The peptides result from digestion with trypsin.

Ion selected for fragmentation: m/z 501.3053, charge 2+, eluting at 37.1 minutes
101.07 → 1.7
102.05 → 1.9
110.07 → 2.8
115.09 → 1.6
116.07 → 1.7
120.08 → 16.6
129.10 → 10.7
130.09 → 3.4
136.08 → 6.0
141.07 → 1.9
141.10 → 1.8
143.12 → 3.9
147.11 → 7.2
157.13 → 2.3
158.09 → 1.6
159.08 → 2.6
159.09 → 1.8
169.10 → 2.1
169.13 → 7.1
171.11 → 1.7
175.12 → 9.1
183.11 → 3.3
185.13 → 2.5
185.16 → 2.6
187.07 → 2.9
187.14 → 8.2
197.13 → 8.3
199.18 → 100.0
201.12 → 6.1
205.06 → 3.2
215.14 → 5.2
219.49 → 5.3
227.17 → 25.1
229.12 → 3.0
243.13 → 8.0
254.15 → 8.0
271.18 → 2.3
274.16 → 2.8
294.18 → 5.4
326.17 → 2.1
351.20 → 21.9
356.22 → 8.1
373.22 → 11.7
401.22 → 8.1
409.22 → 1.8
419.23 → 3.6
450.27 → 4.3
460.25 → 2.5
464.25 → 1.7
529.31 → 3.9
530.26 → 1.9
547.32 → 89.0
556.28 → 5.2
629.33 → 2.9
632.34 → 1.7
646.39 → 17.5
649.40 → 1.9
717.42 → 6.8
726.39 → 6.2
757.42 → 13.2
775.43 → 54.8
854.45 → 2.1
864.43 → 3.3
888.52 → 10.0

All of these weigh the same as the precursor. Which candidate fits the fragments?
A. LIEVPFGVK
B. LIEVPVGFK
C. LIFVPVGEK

Final answer: B, LIEVPVGFK. Totals of matched b and y ions: 9 for A, 11 for B and 4 for C.

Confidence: 99%
Interpreted peaks: [(147.11, "y1+"), (294.18, "y2+"), (351.20, "y3+"), (450.27, "y4+"), (547.32, "y5+"), (274.16, "y5++"), (646.39, "y6+"), (775.43, "y7+"), (888.52, "y8+"), (227.17, "b2+"), (356.22, "b3+"), (129.10, "y1-H2O+"), (130.09, "y1-NH3+"), (757.42, "y7-H2O+"), (199.18, "a2+"), (169.13, "internal-VP-CO"), (197.13, "internal-VP"), (201.12, "internal-EV-CO"), (215.14, "internal-IE-CO"), (229.12, "internal-EV"), (243.13, "internal-IE"), (254.15, "internal-PVG"), (326.17, "internal-EVP"), (401.22, "internal-PVGF"), (102.05, "immonium E"), (120.08, "immonium F")]